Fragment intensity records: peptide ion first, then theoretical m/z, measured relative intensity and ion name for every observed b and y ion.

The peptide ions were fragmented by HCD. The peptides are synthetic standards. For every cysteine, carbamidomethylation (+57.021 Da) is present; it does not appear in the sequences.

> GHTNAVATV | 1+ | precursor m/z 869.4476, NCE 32
195.088|509 "b2"
219.134|20 "y2"
296.135|390 "b3"
389.239|20 "y4"
410.178|210 "b4"
481.215|999 "b5"
580.284|709 "b6"
651.321|390 "b7"
752.369|150 "b8"
812.426|20 "y8"

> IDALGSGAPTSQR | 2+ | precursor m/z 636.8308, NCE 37
175.119|120 "y1"
229.118|999 "b2"
300.155|749 "b3"
303.178|40 "y2"
390.210|40 "y3"
491.257|20 "y4"
588.310|519 "y5"
659.347|90 "y6"
716.369|290 "y7"
803.401|250 "y8"
860.422|949 "y9"
973.506|150 "y10"
1044.543|90 "y11"
1159.570|60 "y12"

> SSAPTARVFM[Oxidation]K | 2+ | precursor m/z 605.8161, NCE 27
147.113|60 "y1"
175.071|70 "b2"
246.108|30 "b3"
294.148|70 "y2"
343.161|10 "b4"
441.217|40 "y3"
483.266|999 "y8++"
518.784|400 "y9++"
532.763|20 "b10++"
540.285|10 "y4"
562.300|80 "y10++"
671.347|20 "b7"
696.386|20 "y5"
767.423|30 "y6"
770.416|40 "b8"
868.471|60 "y7"
917.484|70 "b9"
965.524|340 "y8"
1036.561|40 "y9"
1064.519|50 "b10"

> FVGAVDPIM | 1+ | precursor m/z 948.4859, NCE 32
150.058|30 "y1"
247.144|500 "b2"
263.142|350 "y2"
304.166|889 "b3"
360.195|839 "y3"
375.203|689 "b4"
474.271|100 "b5"
475.222|330 "y4"
589.298|190 "b6"
686.351|999 "b7"
799.435|130 "b8"

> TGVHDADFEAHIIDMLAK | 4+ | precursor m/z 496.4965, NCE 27
147.113|121 "y1"
159.076|88 "b2"
218.150|143 "y2"
255.619|55 "b5++"
348.651|121 "b7++"
394.172|44 "b11+++"
429.897|55 "y11+++"
462.274|66 "y4"
470.768|154 "y8++"
506.286|198 "y9++"
570.808|198 "y10++"
575.947|220 "y15+++"
577.301|66 "y5"
590.755|88 "b11++"
608.970|241 "y16+++"
627.977|999 "y17+++"
644.342|230 "y11++"
690.385|154 "y6"
696.295|132 "b7"
701.855|165 "y12++"
737.374|55 "y13++"
761.352|121 "b14++"
794.887|154 "y14++"
803.470|143 "y7"
843.363|33 "b8"

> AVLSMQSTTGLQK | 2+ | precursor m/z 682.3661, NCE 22
147.113|110 "y1"
171.113|410 "b2"
275.171|140 "y2"
284.197|340 "b3"
371.229|230 "b4"
388.255|60 "y3"
431.735|30 "y8++"
445.277|150 "y4"
497.255|140 "y9++"
502.269|100 "b5"
540.771|110 "y10++"
546.325|130 "y5"
597.313|999 "y11++"
630.328|150 "b6"
646.848|50 "y12++"
647.372|160 "y6"
717.360|70 "b7"
734.404|549 "y7"
818.408|20 "b8"
862.463|599 "y8"
919.455|30 "b9"
976.477|40 "b10"
993.503|360 "y9"
1080.535|809 "y10"
1089.561|60 "b11"
1193.620|330 "y11"
1217.620|50 "b12"

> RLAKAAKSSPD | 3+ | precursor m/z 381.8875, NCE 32
134.045|170 "y1"
231.098|999 "y2"
270.192|270 "b2"
270.684|410 "b5++"
318.130|70 "y3"
341.230|709 "b3"
370.250|270 "b7++"
413.767|170 "b8++"
457.283|460 "b9++"
469.325|480 "b4"
533.257|150 "y5"
540.362|90 "b5"
604.294|240 "y6"
611.399|200 "b6"
675.331|150 "y7"
739.494|90 "b7"

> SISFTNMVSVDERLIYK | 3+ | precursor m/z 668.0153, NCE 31
147.113|240 "y1"
201.123|480 "b2"
288.155|80 "b3"
310.176|330 "y2"
411.248|60 "y6++"
423.260|30 "y3"
561.811|70 "y9++"
611.346|120 "y10++"
650.314|30 "b6"
676.866|80 "y11++"
692.445|30 "y5"
733.887|190 "y12++"
784.411|410 "y13++"
821.488|200 "y6"
857.945|200 "y14++"
901.461|999 "y15++"
936.515|140 "y7"
1035.583|110 "y8"
1122.615|529 "y9"
1221.684|270 "y10"
1352.724|80 "y11"
1466.767|60 "y12"
1567.815|40 "y13"

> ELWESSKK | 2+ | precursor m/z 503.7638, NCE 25
147.113|150 "y1"
243.134|240 "b2"
275.208|40 "y2"
362.240|50 "y3"
382.701|360 "y6++"
429.213|20 "b3"
439.243|160 "y7++"
449.272|320 "y4"
558.256|20 "b4"
578.314|430 "y5"
764.394|999 "y6"
860.415|50 "b7"
877.478|20 "y7"